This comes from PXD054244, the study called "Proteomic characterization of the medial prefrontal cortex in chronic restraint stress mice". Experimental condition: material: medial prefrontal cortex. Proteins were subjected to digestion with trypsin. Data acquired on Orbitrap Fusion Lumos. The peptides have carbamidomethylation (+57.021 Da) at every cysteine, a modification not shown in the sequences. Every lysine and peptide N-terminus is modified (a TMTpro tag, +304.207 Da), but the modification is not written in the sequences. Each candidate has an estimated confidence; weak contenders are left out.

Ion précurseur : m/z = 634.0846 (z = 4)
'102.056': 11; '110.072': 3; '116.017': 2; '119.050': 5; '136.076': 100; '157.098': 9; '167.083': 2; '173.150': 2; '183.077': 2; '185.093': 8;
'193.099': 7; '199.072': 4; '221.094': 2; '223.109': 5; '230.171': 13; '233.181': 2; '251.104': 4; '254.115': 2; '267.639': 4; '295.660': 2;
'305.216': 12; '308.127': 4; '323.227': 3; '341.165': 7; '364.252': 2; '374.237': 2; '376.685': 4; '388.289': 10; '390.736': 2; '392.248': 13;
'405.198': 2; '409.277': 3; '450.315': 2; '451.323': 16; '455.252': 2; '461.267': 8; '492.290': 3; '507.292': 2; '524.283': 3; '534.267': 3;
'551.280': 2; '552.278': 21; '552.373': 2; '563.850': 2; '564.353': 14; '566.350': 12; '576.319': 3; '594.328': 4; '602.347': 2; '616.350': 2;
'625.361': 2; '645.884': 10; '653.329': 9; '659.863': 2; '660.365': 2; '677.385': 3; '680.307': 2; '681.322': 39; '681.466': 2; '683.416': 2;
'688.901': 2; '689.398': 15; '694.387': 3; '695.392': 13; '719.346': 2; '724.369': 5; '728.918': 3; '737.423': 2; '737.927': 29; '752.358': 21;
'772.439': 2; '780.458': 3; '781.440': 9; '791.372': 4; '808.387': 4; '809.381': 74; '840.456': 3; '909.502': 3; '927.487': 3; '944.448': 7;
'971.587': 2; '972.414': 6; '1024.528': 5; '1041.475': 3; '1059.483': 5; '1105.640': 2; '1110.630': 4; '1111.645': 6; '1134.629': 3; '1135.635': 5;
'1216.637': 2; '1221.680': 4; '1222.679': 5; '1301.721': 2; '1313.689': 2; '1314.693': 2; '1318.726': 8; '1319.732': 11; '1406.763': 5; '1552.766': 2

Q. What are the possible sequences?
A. SCEAGYSPSYKEDK
Reliability: 0.99

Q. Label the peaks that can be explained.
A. 102.056: imm. E, 136.076: imm. Y, 157.098: internal SP-28, 167.083: internal SP-18, 185.093: internal SP, 193.099: internal GY-28, 221.094: internal GY, 223.109: internal YS-28, 251.104: internal YS, 305.216: cleaved tag, 308.127: internal GYS, 364.252: a1, 392.248: b1, 451.323: y1, 492.290: y7^3, 524.283: a2, 534.267: b2-18, 552.278: b2, 564.353: y4^2, 566.350: y2, 645.884: y5^2, 653.329: a3, 677.385: y3-18, 681.322: b3, 689.398: y6^2, 695.392: y3, 724.369: a4, 728.918: y7-18^2, 737.927: y7^2, 752.358: b4, 772.439: y8-18^2, 780.458: internal PSYK, 781.440: y8^2, 791.372: b5-18, 809.381: b5, 909.502: internal PSYKE, 1024.528: internal PSYKED, 1041.475: b7-18, 1059.483: b7

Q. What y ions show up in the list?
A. y1, y2, y3, y4, y5, y6, y7 and y8.